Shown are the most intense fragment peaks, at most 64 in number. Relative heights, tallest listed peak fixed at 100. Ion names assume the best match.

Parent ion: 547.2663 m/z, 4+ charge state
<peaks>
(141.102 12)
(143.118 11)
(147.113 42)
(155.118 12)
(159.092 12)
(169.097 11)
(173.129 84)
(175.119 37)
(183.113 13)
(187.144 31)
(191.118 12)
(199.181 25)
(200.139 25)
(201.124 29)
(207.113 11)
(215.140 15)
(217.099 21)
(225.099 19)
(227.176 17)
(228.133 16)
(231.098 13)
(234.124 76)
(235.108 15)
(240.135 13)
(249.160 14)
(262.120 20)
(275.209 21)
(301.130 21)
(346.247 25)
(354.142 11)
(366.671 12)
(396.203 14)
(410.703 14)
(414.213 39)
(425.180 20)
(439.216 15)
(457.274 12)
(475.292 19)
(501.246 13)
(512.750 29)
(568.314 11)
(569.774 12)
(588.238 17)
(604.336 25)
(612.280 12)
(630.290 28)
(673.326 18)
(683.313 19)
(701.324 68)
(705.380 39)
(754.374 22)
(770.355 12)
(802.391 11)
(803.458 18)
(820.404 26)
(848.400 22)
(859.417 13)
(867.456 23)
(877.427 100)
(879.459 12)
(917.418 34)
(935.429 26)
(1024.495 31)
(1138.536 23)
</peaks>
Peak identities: 147.113 is y1 +K, 275.209 is y2 +K, 346.247 is y3 +A, 475.292 is y4 +E, 604.336 is y5 +E, 705.380 is y6 +T, 820.404 is y7 +D, 410.703 is y7²⁺, 877.427 is y8 +G, 439.216 is y8²⁺, 1024.495 is y9 +F, 512.750 is y9²⁺, 1138.536 is y10 +N, 569.774 is y10²⁺, 414.213 is b3 +LYH, 501.246 is b4 +S, 630.290 is b5 +E, 701.324 is b6 +A, 848.400 is b7 +F, 935.429 is b8 +S, 457.274 is y4-H2O, 802.391 is y7-H2O, 859.417 is y8-H2O, 396.203 is b3-H2O, 612.280 is b5-H2O, 683.313 is b6-H2O, 917.418 is b8-H2O, 249.160 is a2, 173.129 is internal SI-CO, 183.113 is internal SI-H2O, 200.139 is internal AK, 201.124 is internal SI, 207.113 is internal FS-CO, 217.099 is internal FS-H2O, 225.099 is internal HS, 228.133 is internal IN, 231.098 is internal TE, 234.124 is internal NF-CO, 235.108 is internal FS, 262.120 is internal NF, 301.130 is internal YH, 354.142 is internal HSE, 425.180 is internal HSEA
Sequence: LYHSEAFSINFGDTEEAKK, 99%
Monoisotopic mass: 2185.0328 Da
Error: +1.5 ppm
Intensity explained: 76%
Backbone bonds with an ion: 16 of 18
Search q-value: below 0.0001
Order not shown by the fragments: L1-H3

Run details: The sample analysed here came from Equus caballus. The sample was digested using trypsin. Fragmentation used: HCD.